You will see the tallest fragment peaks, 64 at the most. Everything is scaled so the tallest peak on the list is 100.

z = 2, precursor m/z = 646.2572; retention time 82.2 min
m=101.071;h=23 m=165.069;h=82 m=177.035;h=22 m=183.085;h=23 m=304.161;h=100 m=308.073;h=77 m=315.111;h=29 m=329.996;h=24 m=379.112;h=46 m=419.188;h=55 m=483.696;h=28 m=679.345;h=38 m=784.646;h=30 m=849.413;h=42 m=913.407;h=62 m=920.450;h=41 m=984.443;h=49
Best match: M(ox)C(cam)ASM(ox)FIDER (99%)
Chemical formula: C51H82N14O19S3 | Calculated mass: 1290.5043 Da | Precursor mass error: -3.4 ppm | Explained intensity: 70% | Bond coverage: 5 of 9 | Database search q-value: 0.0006 | Precursor neutral mass: 1290.500 Da | Order taken from the database: M1-C2, S4-M5, F6-I7, E9-R10
Assigned peaks: y2 304.161; b2 308.073; b3-64 315.111; b3 379.112; y3 419.188; y5 679.345; y7-64 849.413; y7 913.407; y8-64 920.450; y8 984.443

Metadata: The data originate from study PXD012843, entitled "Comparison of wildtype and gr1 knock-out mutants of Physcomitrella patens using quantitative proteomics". Sample origin: Physcomitrium patens. The enzyme used for digestion was trypsin. The measurements used Q Exactive as the mass spectrometer and HCD for fragmentation.